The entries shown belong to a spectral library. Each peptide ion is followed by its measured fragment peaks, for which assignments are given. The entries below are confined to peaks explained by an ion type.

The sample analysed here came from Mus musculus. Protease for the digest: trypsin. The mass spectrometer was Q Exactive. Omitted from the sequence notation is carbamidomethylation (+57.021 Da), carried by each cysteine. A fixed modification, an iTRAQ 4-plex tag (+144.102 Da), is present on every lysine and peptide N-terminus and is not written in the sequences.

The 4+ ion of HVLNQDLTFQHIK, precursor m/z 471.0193
101.071 9 Imm-Q
110.071 19 Imm-H
120.081 28 Imm-F
145.109 22 intact tag
271.183 12 y3^2
282.168 22 b1
291.215 100 y1
304.686 6 b4^2
326.698 7 y4-NH3^2
381.237 31 b2
404.299 43 y2
408.746 9 y5^2
459.271 11 y6^2
494.321 11 b3
541.359 29 y3
608.364 9 b4
652.391 10 y4-NH3
669.419 7 y4
816.488 8 y5
Probability correct: 0.99

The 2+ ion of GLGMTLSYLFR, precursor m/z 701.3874
120.081 33 Imm-F
136.076 57 Imm-Y
145.108 34 intact tag
158.093 17 y1-NH3
174.134 39 a1
175.119 100 y1
202.130 70 b1
251.101 14 int. SY
287.219 34 a2
305.161 20 y2-NH3
315.215 30 b2
372.236 80 b3
418.247 15 y3-NH3
435.271 15 y3
475.283 21 a4
503.276 32 b4
586.317 40 b5-H2O
598.337 12 y4
685.367 44 y5
692.384 20 prec-H2O^2
699.393 11 b6-H2O
717.409 21 b6
786.432 52 b7-H2O
798.452 36 y6
804.444 24 b7
899.497 60 y7
949.497 18 b8-H2O
1030.539 28 y8
1087.558 87 y9
1200.642 46 y10
Probability correct: 0.99

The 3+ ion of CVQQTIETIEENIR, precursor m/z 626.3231
101.071 12 Imm-Q
102.055 10 Imm-E
145.108 33 intact tag
175.119 49 y1
187.144 22 int. TI-CO
215.139 14 int. TI
243.134 11 int. IE
305.140 19 b1
402.246 20 y3
404.208 32 b2
531.289 32 y4
532.266 54 b3
660.329 100 b4
743.362 44 b5-H2O
761.372 24 b5
773.414 26 y6
856.450 9 b6-H2O
874.462 46 b6
985.494 20 b7-H2O
1003.506 60 b7
1116.589 9 y9
Probability correct: 0.99

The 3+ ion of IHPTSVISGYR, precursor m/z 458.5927
110.071 28 Imm-H
112.087 6 Imm-R-NH3
136.076 41 Imm-Y
145.108 39 intact tag
158.092 25 y1-NH3
159.113 10 int. SV-CO
175.119 79 y1
187.108 25 int. SV
230.198 12 a1
235.119 7 int. HP
258.193 29 b1
288.174 28 b4-H2O^2
297.180 11 b4^2
308.124 6 int. SGY
321.155 18 y2-NH3
331.690 24 b5-H2O^2
340.697 7 b5^2
367.257 12 a2
378.177 12 y3-NH3
395.205 19 y3
395.252 64 b2
465.208 20 y4-NH3
482.235 100 y4
595.319 71 y5
662.374 14 b5-H2O
694.389 15 y6
781.420 39 y7
882.468 18 y8
Probability correct: 0.99